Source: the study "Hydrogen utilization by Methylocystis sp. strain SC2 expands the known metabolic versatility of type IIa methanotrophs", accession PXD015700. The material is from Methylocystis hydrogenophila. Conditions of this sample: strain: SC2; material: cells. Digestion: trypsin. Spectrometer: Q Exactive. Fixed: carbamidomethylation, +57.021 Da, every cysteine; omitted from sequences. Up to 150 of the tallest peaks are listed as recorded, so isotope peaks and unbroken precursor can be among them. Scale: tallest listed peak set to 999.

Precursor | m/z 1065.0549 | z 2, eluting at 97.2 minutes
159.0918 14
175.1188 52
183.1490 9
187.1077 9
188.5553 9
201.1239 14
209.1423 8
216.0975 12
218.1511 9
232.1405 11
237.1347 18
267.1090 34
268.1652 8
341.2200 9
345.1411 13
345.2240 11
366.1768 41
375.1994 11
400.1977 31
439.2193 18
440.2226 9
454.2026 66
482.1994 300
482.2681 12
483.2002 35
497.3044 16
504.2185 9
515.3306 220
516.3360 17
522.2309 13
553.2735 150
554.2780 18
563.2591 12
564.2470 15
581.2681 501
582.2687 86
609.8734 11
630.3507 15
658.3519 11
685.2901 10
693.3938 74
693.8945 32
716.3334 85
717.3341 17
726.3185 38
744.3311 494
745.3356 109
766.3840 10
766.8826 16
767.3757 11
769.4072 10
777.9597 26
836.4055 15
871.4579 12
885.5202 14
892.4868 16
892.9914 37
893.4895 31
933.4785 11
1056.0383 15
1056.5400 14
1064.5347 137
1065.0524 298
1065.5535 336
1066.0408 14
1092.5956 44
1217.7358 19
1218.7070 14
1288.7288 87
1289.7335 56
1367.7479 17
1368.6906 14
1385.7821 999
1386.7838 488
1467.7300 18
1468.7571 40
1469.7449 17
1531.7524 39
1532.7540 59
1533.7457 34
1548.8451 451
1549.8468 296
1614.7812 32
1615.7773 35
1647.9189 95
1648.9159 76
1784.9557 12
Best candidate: SQEHVYPPVSLYVDGILGR (confidence 0.99)
Elemental formula: C97H149N25O29; Theoretical neutral mass: 2128.0953 Da; Precursor mass error: -0.0 ppm; Bonds covered: 14 of 18; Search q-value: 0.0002; Observed mass: 2128.095 Da
Peaks accounted for: 1385.78 [y13], 581.27 [b5], 744.33 [b6], 1386.78 [y13 iso1], 1548.85 [y14], 1065.55 [precursor++ iso1], 482.20 [b4], 1065.05 [precursor++], 1549.85 [y14 iso1], 515.33 [y5], 553.27 [a5], 745.34 [b6 iso1], 1647.92 [y15], 1288.73 [y12], 582.27 [b5 iso1], 716.33 [a6], 1648.92 [y15 iso1], 693.39 [y13++], 454.20 [a4], 1289.73 [y12 iso1], 175.12 [y1], 1092.60 [y10], 366.18 [int. EHV], 726.32 [b6-H2O], 892.99 [y16++], 483.20 [b4 iso1], 1615.78 [b14 iso1], 267.11 [int. EH], 693.89 [y13++ iso1], 1614.78 [b14], 400.20 [int. HVY], 893.49 [y16++ iso1], 237.13 [int. HV], 554.28 [a5 iso1], 717.33 [a6 iso1], 516.34 [y5 iso1], 892.49 [y8], 564.25 [b5-NH3], 836.41 [b15++], 630.35 [y6], 201.12 [int. SL], 345.14 [b3], 1784.96 [y16], 216.10 [b2], 563.26 [b5-H2O], 345.22 [y3], 232.14 [y2], 341.22 [int. GILG], 187.11 [int. VS]